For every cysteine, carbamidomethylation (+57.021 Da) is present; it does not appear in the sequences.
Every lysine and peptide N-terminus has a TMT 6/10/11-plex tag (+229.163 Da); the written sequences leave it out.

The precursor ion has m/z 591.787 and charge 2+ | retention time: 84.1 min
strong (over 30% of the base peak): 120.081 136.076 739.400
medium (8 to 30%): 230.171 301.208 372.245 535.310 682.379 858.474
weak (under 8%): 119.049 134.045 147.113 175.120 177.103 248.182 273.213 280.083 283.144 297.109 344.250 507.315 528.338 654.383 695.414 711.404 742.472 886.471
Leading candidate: AAYFGFYD
ID confidence: confident, 99%
Modified residues: only the fixed ones
Formula: C56[13C]4H76N9[15N]O15
Theoretical neutral mass: 1181.5596 Da
Matched intensity: 94%
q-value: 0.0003
Observed mass: 1181.559 Da
Order taken from the database: none
Fragment annotation: y1 = 134.045 | y2 = 297.109 | b1 = 301.208 | b2 = 372.245 | b3 = 535.310 | b4 = 682.379 | b5 = 739.400 | b6 = 886.471 | a1 = 273.213 | a2 = 344.250 | a3 = 507.315 | a4 = 654.383 | a5 = 711.404 | a6 = 858.474 | F immonium = 120.081 | Y immonium = 136.076 | intact tag = 230.171

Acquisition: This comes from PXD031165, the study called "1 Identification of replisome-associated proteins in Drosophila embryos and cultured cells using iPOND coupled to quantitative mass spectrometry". Source species: Drosophila melanogaster. Conditions of this sample: extract: iPOND streptavidin pull-down of EdU-labelled nascent chromatin; multiplexed conditions: EdU pulse and thymidine chase replicates. Cleaved with trypsin. Note that fragmentation was by HCD.